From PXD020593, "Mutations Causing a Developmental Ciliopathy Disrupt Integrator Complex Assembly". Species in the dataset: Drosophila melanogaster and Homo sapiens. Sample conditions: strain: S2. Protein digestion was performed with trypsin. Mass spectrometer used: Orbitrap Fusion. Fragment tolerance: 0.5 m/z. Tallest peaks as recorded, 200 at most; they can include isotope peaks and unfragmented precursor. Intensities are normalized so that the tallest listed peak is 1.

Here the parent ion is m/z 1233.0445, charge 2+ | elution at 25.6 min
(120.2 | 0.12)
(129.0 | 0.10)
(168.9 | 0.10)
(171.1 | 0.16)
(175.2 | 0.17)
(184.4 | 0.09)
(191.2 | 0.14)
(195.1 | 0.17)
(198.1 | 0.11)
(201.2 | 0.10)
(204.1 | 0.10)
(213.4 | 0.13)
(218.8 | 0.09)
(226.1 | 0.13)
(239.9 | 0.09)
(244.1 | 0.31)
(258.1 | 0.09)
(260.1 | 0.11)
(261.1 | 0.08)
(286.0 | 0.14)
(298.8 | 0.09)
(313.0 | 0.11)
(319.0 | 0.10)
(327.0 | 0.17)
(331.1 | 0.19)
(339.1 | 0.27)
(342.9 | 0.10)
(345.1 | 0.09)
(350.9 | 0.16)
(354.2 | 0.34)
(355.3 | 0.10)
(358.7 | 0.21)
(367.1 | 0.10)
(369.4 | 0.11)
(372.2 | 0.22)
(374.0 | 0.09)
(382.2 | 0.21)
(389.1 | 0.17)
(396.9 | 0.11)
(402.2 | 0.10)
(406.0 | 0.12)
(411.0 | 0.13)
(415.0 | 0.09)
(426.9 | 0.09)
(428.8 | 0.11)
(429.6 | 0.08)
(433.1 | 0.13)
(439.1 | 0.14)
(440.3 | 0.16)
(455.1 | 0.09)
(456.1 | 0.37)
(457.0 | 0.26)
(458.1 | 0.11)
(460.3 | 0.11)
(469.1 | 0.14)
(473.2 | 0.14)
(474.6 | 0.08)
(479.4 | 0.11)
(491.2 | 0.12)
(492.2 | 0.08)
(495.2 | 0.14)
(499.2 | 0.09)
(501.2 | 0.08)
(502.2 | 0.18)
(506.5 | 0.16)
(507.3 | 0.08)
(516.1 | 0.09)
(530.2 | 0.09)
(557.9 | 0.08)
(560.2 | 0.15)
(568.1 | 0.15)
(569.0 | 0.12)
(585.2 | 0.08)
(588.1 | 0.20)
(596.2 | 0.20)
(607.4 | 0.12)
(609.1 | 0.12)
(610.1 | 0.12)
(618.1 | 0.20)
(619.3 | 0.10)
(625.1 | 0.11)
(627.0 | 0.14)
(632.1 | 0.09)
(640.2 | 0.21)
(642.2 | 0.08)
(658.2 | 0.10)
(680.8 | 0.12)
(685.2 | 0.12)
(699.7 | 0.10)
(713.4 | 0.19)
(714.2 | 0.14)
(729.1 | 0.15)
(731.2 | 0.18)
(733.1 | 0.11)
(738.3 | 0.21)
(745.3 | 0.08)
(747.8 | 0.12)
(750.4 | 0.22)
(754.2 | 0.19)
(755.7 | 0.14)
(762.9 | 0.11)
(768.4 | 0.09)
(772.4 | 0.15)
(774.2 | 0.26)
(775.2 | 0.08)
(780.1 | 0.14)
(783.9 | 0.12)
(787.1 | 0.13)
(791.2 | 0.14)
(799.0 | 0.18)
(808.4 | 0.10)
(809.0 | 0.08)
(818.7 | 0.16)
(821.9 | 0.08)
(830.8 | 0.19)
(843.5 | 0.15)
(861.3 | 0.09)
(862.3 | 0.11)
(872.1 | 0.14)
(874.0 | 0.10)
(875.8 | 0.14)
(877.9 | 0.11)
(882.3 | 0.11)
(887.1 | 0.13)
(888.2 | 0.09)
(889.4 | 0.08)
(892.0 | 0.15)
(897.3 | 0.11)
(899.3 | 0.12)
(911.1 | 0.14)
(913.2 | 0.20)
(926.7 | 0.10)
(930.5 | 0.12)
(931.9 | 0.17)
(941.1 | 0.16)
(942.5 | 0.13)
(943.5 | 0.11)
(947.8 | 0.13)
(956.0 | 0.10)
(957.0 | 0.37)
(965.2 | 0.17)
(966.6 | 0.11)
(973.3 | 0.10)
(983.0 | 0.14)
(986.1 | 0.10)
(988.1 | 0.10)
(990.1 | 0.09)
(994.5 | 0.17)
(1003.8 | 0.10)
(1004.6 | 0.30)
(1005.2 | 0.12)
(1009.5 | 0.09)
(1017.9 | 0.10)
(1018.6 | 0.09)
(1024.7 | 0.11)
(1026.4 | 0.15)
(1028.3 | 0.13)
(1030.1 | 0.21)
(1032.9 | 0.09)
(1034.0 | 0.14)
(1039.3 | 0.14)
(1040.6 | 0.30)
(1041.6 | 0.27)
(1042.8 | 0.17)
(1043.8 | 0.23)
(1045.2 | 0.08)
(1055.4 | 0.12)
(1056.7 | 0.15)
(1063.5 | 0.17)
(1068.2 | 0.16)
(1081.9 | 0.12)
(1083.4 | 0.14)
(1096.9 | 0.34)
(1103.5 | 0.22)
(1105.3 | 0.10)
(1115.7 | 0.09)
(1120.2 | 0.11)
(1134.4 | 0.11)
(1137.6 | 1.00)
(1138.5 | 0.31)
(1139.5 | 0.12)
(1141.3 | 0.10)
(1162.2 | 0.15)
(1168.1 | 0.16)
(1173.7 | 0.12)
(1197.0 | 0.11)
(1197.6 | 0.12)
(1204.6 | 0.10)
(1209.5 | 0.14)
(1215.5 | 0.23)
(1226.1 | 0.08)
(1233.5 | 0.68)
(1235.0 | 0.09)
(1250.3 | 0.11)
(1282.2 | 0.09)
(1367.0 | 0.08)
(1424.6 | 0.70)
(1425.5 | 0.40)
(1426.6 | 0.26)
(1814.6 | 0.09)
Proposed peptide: unidentified
Observed mass: 2464.074 Da